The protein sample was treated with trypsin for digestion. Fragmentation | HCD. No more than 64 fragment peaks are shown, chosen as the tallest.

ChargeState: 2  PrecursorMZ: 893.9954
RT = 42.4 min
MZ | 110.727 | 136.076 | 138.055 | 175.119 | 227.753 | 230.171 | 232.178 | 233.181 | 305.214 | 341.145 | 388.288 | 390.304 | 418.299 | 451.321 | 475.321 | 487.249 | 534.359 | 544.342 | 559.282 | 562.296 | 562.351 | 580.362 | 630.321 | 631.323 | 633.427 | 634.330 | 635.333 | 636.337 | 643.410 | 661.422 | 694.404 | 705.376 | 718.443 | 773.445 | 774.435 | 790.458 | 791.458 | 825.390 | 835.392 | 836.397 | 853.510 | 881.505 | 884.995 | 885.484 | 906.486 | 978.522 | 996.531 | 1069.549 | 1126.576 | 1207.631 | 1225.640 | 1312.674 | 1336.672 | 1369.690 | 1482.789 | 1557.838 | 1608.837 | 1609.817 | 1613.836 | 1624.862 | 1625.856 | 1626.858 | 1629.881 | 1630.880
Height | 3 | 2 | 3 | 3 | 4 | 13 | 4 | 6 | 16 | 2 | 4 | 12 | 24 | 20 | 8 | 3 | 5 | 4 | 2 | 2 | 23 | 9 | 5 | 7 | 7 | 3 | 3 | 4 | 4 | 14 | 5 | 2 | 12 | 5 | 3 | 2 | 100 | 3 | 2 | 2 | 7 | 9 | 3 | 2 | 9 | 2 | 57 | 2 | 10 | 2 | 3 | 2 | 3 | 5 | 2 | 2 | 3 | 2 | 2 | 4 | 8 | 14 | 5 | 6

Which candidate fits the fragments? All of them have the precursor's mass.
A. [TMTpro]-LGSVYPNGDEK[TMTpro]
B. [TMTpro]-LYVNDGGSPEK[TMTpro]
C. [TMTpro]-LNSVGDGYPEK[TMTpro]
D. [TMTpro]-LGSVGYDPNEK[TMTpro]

Best fit: D

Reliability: firm
Marked peaks: 451.321 (y1) | 580.362 (y2) | 694.404 (y3) | 791.458 (y4) | 906.486 (y5) | 1069.549 (y6) | 1126.576 (y7) | 1225.640 (y8) | 1312.674 (y9) | 1369.690 (y10) | 418.299 (b1) | 475.321 (b2) | 562.351 (b3) | 661.422 (b4) | 718.443 (b5) | 881.505 (b6) | 996.531 (b7) | 1207.631 (b9) | 1336.672 (b10) | 773.445 (y4-18) | 774.435 (y4-17) | 544.342 (b3-18) | 643.410 (b4-18) | 978.522 (b7-18) | 390.304 (a1) | 534.359 (a3) | 633.427 (a4) | 853.510 (a6) | 884.995 (precursor-18^2+) | 885.484 (precursor-17^2+) | 341.145 (int PNE) | 136.076 (imm. Y) | 305.214 (intact tag)